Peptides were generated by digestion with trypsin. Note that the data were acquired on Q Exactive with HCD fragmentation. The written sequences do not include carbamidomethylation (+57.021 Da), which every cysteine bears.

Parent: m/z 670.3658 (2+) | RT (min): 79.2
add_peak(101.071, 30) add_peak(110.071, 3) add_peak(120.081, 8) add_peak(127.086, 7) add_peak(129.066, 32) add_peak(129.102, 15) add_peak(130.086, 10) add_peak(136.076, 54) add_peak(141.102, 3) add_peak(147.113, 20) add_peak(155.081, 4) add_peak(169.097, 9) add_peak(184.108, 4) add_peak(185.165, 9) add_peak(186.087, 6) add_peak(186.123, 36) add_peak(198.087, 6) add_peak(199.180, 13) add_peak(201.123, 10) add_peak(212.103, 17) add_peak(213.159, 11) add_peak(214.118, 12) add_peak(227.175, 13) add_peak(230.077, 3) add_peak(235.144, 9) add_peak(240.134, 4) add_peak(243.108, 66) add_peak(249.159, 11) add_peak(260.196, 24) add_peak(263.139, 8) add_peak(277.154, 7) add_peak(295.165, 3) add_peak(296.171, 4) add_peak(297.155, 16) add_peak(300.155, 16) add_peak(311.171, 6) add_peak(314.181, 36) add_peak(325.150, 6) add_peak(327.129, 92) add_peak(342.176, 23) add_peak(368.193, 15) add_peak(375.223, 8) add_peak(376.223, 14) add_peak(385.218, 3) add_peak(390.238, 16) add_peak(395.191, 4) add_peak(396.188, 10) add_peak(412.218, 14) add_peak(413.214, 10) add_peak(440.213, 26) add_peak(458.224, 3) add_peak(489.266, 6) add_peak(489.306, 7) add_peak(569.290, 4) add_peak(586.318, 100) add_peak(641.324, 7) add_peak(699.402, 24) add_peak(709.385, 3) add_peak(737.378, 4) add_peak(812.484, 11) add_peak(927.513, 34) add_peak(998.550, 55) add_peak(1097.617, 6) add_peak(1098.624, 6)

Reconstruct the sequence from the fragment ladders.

For precursor m/z 670.3658 and charge 2+: neutral mass 1338.717 Da.

y series, reading in from the C-terminus, initial value water plus a proton (19.018):
y1 147.113: +128.095 = K
y2 260.196: +113.083 = L/I
y3 375.223: +115.027 = D
y4 489.266: +114.043 = N
y5 586.318: +97.052 = P
y6 699.402: +113.084 = L/I
y7 812.484: +113.082 = L/I
y8 927.513: +115.029 = D
y9 998.550: +71.037 = A
y10 1097.617: +99.067 = V
End of the y ladder to MH+: 242.11 = possibly E + L/I, or N + Q (order not shown)

b series, reading in from the N-terminus, initial value a proton (1.007):
b 129.066: +128.059 = possibly Q, or A + G (order not shown)
b 243.108: +114.042 = N
b 342.176: +99.068 = V
b 413.214: +71.038 = A
b 641.324: +228.110 = possibly D + L/I, or E + V, or M + P (order not shown)

From these steps alone: [128.059 Da]NVADLLPNDLK. L is written for L/I.

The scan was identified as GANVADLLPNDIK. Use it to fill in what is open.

128.059: GA, 128.059 by calculation
Total: 1338.714 Da calculated, 1338.717 Da from the precursor.

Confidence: 0.99
Peak annotations: 586.318 = y5+ | 327.129 = int. PND | 243.108 = b3+ | 998.550 = y9+ | 314.181 = a4+ | 186.123 = int. NV-CO | 927.513 = y8+ | 129.066 = b2+ | 101.071 = a2+ | 440.213 = int. LPND | 699.402 = y6+ | 260.196 = y2+ | 342.176 = b4+ | 147.113 = y1+ | 212.103 = int. PN | 300.155 = int. ADL | 129.102 = y1-H2O+ | 199.180 = int. LL-CO | 227.175 = int. LL | 214.118 = int. NV | 812.484 = y7+ | 413.214 = b5+ | 130.086 = y1-NH3+ | 396.188 = b5-NH3+ | 375.223 = y3+ | 641.324 = b7+ | 489.266 = y4+ | 1098.624 = y10+ 13C | 1097.617 = y10+ | 186.087 = int. AN | 325.150 = b4-NH3+ | 184.108 = int. PN-CO | 569.290 = y5-NH3+ | 737.378 = b8-NH3+ | 385.218 = a5+ | 230.077 = int. ND